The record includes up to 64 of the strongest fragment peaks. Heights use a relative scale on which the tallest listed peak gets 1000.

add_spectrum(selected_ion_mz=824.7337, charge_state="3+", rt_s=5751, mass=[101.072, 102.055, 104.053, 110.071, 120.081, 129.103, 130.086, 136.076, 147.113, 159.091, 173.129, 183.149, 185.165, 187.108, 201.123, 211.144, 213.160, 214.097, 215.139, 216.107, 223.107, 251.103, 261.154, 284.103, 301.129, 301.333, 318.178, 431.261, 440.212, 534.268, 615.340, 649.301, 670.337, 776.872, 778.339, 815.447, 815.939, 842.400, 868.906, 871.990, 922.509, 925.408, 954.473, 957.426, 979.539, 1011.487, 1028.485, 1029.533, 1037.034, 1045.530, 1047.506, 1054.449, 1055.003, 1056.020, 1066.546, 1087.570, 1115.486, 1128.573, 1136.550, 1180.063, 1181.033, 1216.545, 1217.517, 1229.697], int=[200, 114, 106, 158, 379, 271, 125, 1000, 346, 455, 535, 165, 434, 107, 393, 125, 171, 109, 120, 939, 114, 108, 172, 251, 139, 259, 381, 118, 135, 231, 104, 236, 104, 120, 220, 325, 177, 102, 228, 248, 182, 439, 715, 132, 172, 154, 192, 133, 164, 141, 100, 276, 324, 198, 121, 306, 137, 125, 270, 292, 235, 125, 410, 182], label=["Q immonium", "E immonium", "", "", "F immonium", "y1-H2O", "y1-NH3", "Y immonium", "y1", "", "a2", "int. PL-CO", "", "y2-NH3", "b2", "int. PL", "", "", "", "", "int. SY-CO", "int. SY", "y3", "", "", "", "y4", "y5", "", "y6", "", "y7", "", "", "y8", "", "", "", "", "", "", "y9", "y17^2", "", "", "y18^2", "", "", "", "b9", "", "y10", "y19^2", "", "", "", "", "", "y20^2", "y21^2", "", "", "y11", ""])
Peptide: ISYSNPVRQPLYEFEDCLGGGK [0.99]
Calculated monoisotopic mass: 2471.1791 Da
Precursor error: +0.1 ppm
Share of listed intensity explained: 54%
Backbone bonds with an ion: 16 of 21
Source protein: Ubiquitin-like modifier-activating enzyme ATG7 (Atg7, Q9D906)
Location: 386-407
Protein's organism: Mus musculus
Neutral mass: 2471.179 Da
Stretches of unproven order: P6-Q9, P10-L11

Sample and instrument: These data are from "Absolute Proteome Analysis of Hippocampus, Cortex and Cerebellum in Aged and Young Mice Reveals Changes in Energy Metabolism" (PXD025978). The sample is from Mus musculus. Label-free total protein approach proteomics comparing young (1 month) and aged (22 month) mouse brains. Hippocampus, frontal cortex and cerebellum from five animals per age group were analysed to assess age-related changes in energy metabolism and neurotransmission proteins. Brain regions lysed in SDS; MED FASP digestion with LysC then trypsin without cysteine alkylation; LC-MS/MS on Q Exactive HF; MaxQuant analysis with total protein approach quantification. Recorded for this sample: strain: C57BL/10J; extract: SDS lysate, MED FASP LysC and trypsin digest. The peptides result from digestion with trypsin. Acquired on Q Exactive HF with HCD.